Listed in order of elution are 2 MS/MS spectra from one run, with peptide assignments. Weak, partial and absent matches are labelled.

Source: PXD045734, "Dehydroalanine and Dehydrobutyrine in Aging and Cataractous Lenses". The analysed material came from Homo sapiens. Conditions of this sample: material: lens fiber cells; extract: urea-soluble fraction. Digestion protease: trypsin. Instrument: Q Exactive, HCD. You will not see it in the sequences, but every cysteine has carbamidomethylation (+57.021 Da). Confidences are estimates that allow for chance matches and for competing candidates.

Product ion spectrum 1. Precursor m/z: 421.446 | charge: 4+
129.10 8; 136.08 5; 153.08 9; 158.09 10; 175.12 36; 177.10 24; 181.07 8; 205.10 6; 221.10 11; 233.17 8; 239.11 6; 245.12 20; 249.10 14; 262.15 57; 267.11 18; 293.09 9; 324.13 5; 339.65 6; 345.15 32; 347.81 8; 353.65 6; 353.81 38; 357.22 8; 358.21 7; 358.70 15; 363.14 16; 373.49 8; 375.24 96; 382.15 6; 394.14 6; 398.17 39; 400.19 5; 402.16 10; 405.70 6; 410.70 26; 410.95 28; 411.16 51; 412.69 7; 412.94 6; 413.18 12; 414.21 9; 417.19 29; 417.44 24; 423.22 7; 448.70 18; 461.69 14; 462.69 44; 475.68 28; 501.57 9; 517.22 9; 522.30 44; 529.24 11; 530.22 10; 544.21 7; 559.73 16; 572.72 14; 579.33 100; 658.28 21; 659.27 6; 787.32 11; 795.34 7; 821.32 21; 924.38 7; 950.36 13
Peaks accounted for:
153.08 a1
158.09 y1-NH3
175.12 y1
177.10 int. GF-CO
181.07 b1
205.10 int. GF
239.11 int. EH-CO
245.12 y2-NH3
249.10 int. EH-H2O
262.15 y2
267.11 int. EH
324.13 int. EHG
353.65 b5-NH3 2+
357.22 y3-H2O
358.21 y3-NH3
358.70 y6 2+
375.24 y3
400.19 int. RQD
411.16 a3
414.21 y7-H2O 2+
417.19 prec-NH3 4+
417.44 prec-NH3 4+ isotope
423.22 y7 2+
475.68 b7-NH3 2+
501.57 y12 3+
522.30 y4
529.24 int. ERQD
544.21 b8-NH3 2+
572.72 b9-NH3 2+
579.33 y5
821.32 b6-NH3
950.36 b7-NH3
Best hit: (+43.01)-HEERQDEHGFISR
Confidence: 40%
Could also be: none of these (confidence 60%)

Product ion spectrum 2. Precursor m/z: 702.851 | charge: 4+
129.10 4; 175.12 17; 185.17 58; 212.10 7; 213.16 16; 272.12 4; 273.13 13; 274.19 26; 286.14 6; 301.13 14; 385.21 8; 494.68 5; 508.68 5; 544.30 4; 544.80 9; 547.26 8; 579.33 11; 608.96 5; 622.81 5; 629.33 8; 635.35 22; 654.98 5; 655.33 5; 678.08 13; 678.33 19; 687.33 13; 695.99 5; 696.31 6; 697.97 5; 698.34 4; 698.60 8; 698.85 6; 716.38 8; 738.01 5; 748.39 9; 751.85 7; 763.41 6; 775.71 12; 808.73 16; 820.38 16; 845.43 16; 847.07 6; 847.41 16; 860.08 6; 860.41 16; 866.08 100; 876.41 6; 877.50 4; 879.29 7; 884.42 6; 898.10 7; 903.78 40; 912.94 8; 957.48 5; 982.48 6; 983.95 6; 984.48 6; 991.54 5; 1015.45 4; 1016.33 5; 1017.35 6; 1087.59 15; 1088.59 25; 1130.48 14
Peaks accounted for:
175.12 y1
185.17 a2
213.16 b2
272.12 int. GDV
286.14 int. LGD
385.21 b4
547.26 y13 3+
579.33 y5
608.96 y15 3+
622.81 y10 2+
655.33 b17 3+
678.08 y23 4+
678.33 y11-H2O 2+
687.33 y11 2+
698.34 b18 3+
698.60 prec-NH3 4+
698.85 prec-NH3 4+ isotope
716.38 y6
738.01 y18 3+
748.39 b7
751.85 y12 2+
775.71 y19 3+
808.73 y20 3+
820.38 y13 2+
845.43 y7
847.07 y21 3+
847.41 y21 3+ isotope
866.08 y22 3+
903.78 y23 3+
912.94 y15 2+
982.48 b17 2+
Best hit: VLGDVIEVHGKHEERQDEHGFISR with a sodium ion in place of a proton (+21.982 Da) (unlocalised)
Confidence: 90%
Protein match: Alpha-crystallin B chain (CRYAB, P02511)